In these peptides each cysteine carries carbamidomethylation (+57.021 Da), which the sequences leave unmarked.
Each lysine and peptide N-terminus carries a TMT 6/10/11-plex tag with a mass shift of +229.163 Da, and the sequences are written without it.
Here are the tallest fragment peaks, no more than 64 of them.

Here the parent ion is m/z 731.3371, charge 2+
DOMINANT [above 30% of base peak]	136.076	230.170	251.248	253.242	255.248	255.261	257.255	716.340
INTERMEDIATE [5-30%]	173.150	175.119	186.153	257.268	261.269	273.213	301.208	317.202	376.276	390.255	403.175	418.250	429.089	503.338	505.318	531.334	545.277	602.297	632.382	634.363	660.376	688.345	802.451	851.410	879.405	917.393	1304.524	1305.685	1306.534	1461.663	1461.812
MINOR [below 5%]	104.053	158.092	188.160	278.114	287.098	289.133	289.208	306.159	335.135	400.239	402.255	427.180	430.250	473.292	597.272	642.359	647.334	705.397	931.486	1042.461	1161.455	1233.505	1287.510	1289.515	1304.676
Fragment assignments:
175.119,y1 +R
306.159,y2 +M
917.393,y7
1161.455,y9 +ED
301.208,b1 +A
430.250,b2 +E
545.277,b3 +D
602.297,b4 +G
716.340,b5 +N
879.405,b6 +Y
1042.461,b7 +Y
158.092,y1-17
289.133,y2-17
403.175,y3-17
273.213,a1
402.255,a2
688.345,a5
851.410,a6
1461.663,parent
287.098,int DGN
335.135,int GNY
104.053,imm. M
136.076,imm. Y
230.170,tag ion
Best match: AEDGNYYNMR
Estimated confidence: 99%
Mods: only the fixed ones | Chemical formula: C59[13C]4H93N16[15N]O21S | Monoisotopic mass: 1460.6557 Da | Precursor error: +2.7 ppm | Explained intensity: 32% | Bonds covered: 9 of 9 | Protein match: D-glutamate cyclase (A0A3Q2EJY0) | Species: Cyprinodon variegatus | Neutral mass: 1460.660 Da | Order not shown by the fragments: none
Another precursor seems to contribute: STLEPAEEK [z=2] - y1 376.276, b2 418.250, y2 505.318, b3 531.334, y3 634.363, b4 660.376, y4 705.397, y5 802.451

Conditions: The sample was taken from Cyprinodon variegatus. Sample details: run type: fraction series; material: liver; sex: male; TMT mix: 5 ethinyl estradiol 100 ng/L pools and 5 solvent control (DMSO) pools; time: 7 days exposure. The digest was prepared with trypsin. Acquisition instrument: LTQ Orbitrap Elite.